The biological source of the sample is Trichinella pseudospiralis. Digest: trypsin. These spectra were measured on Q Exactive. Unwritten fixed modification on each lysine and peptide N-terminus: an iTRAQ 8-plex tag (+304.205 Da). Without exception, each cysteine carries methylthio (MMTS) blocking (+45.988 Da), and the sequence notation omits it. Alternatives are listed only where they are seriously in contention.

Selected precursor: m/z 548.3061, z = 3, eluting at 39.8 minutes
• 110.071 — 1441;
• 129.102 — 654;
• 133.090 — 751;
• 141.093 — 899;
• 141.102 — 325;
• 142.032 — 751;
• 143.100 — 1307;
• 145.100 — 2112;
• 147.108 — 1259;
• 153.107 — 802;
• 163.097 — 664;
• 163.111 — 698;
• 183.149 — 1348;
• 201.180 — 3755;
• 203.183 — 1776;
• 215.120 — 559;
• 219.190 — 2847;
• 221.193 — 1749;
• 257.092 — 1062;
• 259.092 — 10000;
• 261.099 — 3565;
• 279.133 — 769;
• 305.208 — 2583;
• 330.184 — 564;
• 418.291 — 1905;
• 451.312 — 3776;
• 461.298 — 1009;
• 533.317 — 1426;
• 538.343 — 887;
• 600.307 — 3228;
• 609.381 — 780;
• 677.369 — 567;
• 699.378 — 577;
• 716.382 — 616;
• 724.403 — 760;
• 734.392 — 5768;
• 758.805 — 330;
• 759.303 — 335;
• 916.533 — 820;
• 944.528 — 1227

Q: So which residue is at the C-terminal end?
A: It is lysine (K).

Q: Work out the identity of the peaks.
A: 451.312 y1; 600.307 y2; 699.378 y3; 418.291 b1; 533.317 b2; 677.369 b4; 734.392 b5; 944.528 b7; 716.382 b5-H2O; 916.533 a7; 305.208 tag ion

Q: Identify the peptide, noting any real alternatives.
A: IDSGGPLVCK 99%

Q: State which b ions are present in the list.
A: b1, b2, b4, b5 and b7.

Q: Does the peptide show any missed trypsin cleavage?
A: It has none.

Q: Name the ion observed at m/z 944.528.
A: The peak at m/z 944.528 is assigned to b7, which represents the first 7 residues (IDSGGPL), charge 1+.

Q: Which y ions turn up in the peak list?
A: y1, y2 and y3.